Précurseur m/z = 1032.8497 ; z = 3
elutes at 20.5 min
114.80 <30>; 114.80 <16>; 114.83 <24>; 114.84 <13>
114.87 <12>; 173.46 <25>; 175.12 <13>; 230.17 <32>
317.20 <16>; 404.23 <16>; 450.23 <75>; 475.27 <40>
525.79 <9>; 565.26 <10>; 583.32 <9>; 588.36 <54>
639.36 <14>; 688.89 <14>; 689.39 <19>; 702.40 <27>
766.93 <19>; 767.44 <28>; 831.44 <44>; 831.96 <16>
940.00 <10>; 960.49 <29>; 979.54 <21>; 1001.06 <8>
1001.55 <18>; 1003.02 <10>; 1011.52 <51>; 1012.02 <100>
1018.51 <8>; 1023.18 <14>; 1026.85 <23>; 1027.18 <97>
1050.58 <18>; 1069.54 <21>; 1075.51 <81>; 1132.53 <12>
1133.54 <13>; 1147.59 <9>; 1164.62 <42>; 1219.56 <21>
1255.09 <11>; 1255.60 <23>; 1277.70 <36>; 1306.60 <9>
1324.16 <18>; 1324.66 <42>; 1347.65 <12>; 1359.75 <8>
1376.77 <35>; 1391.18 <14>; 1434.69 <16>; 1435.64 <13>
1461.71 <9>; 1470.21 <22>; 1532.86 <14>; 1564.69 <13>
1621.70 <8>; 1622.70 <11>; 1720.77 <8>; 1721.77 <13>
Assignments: 175.12 is y1, 230.17 is tag ion, 317.20 is b1, 404.23 is b2, 450.23 is y4, 475.27 is b3, 525.79 is y8^2+, 565.26 is y5, 588.36 is b4, 639.36 is y10^2+, 688.89 is y11^2+, 689.39 is y11^2+ isotope, 702.40 is b5, 766.93 is y13^2+, 767.44 is y13^2+ isotope, 831.44 is b6, 960.49 is b7, 979.54 is y7, 1011.52 is y18^2+, 1012.02 is y18^2+ isotope, 1026.85 is precursor-H2O^3+, 1027.18 is precursor-NH3^3+, 1050.58 is y8, 1075.51 is b8, 1132.53 is b9, 1133.54 is b9 isotope, 1147.59 is y9-NH3, 1164.62 is y9, 1219.56 is b10, 1255.09 is y22^2+, 1255.60 is y22^2+ isotope, 1277.70 is y10, 1306.60 is b11, 1324.16 is b22^2+, 1324.66 is b22^2+ isotope, 1359.75 is y11-NH3, 1376.77 is y11, 1435.64 is b12, 1461.71 is b25^2+, 1532.86 is y13, 1564.69 is b13, 1621.70 is b14, 1622.70 is b14 isotope, 1720.77 is b15, 1721.77 is b15 isotope
Suggested sequence: (tmt)-SSAINEEDGSSEEGVVINAGK(tmt)DSTSR
Posterior probability: 0.99
Modifications: a TMT 6/10/11-plex tag on the N-terminus and a TMT 6/10/11-plex tag on K21; Molecular formula: C120[13C]8H212N34[15N]2O52; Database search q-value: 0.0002; Taxon: Homo sapiens; Measured neutral mass: 3095.527 Da; Order not shown by the fragments: G20-K21, S23-S25

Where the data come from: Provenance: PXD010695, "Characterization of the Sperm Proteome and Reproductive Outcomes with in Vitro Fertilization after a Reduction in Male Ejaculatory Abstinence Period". Origin (species): Homo sapiens. Sample details: material: sperm from semen; clinical group: normal. The digestion used trypsin. Precursors were fragmented using HCD; instrument: Orbitrap Fusion.